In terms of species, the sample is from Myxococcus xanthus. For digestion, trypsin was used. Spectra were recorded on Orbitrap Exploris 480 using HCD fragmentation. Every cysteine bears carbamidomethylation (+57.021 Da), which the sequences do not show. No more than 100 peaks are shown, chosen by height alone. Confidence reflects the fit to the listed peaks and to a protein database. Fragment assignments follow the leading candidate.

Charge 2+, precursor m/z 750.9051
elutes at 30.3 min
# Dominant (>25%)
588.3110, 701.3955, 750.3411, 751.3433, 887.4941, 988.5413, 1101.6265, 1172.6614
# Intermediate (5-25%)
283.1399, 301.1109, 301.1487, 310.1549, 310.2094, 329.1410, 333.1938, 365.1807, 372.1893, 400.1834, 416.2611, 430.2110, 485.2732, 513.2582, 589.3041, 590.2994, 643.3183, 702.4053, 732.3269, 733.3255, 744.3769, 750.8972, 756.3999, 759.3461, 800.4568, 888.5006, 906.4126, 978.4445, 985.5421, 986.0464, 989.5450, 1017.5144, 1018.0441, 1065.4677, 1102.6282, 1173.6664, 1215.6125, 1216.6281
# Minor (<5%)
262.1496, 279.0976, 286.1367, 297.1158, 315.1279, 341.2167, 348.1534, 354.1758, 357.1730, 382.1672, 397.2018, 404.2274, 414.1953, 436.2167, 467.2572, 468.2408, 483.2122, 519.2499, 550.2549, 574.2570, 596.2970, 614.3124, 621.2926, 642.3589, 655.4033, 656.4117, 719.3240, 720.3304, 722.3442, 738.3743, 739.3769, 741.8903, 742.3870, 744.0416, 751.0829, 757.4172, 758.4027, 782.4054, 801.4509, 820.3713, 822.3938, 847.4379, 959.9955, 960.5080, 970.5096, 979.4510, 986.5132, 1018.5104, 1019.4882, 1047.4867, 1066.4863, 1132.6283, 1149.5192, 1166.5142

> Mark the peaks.
286.14 -> internal LGD, 301.15 -> a4, 329.14 -> b4, 341.22 -> internal GVAL, 372.19 -> a5, 382.17 -> b5-H2O, 400.18 -> b5, 416.26 -> y4, 485.27 -> a6, 513.26 -> b6, 588.31 -> y6, 596.30 -> b7-H2O, 614.31 -> b7, 701.40 -> y7, 702.41 -> y7 M+1, 741.89 -> prec-H2O²⁺, 742.39 -> prec-H2O²⁺ M+1, 782.41 -> b9-H2O, 800.46 -> y8, 887.49 -> y9, 888.50 -> y9 M+1, 970.51 -> b11, 988.54 -> y10, 989.55 -> y10 M+1, 1101.63 -> y11, 1102.63 -> y11 M+1, 1172.66 -> y12, 1173.67 -> y12 M+1

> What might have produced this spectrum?
GDGVALTSVLGDGLAR (prob. 99%)